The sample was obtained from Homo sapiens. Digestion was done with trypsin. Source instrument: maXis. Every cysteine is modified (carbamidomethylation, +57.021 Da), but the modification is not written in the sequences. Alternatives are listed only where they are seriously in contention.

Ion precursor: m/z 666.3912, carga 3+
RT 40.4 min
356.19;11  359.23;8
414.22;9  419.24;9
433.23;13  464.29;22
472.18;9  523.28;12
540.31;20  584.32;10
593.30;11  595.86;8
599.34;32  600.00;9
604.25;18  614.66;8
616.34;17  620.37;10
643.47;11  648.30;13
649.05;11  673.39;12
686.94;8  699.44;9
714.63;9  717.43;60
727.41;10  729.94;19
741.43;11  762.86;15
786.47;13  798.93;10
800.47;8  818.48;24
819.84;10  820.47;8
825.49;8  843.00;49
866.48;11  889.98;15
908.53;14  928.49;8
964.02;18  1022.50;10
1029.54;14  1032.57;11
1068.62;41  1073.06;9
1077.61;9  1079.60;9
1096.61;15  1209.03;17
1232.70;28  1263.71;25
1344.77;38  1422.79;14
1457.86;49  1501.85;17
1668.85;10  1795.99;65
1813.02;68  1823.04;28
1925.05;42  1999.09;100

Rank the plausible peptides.
ALQNIILYHLTPGVFIGK (high, 99%)

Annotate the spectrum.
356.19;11[unknown]  359.23;8[unknown]
414.22;9[int. LYH]  419.24;9[unknown]
433.23;13[unknown]  464.29;22[y_4+]
472.18;9[unknown]  523.28;12[b_5-NH3+]
540.31;20[b_5+]  584.32;10[unknown]
593.30;11[unknown]  595.86;8[unknown]
599.34;32[unknown]  600.00;9[unknown]
604.25;18[unknown]  614.66;8[unknown]
616.34;17[y_11++]  620.37;10[y_6+]
643.47;11[unknown]  648.30;13[unknown]
649.05;11[unknown]  673.39;12[unknown]
686.94;8[unknown]  699.44;9[unknown]
714.63;9[unknown]  717.43;60[y_7+]
727.41;10[unknown]  729.94;19[unknown]
741.43;11[unknown]  762.86;15[unknown]
786.47;13[unknown]  798.93;10[unknown]
800.47;8[y_8-H2O+]  818.48;24[y_8+]
819.84;10[unknown]  820.47;8[unknown]
825.49;8[unknown]  843.00;49[y_15++]
866.48;11[unknown]  889.98;15[unknown]
908.53;14[unknown]  928.49;8[unknown]
964.02;18[unknown]  1022.50;10[unknown]
1029.54;14[unknown]  1032.57;11[unknown]
1068.62;41[y_10+]  1073.06;9[unknown]
1077.61;9[unknown]  1079.60;9[unknown]
1096.61;15[unknown]  1209.03;17[unknown]
1232.70;28[unknown]  1263.71;25[b_11-NH3+]
1344.77;38[y_12+]  1422.79;14[unknown]
1457.86;49[y_13+]  1501.85;17[unknown]
1668.85;10[unknown]  1795.99;65[y_16-NH3+]
1813.02;68[y_16+]  1823.04;28[unknown]
1925.05;42[unknown]  1999.09;100[unknown]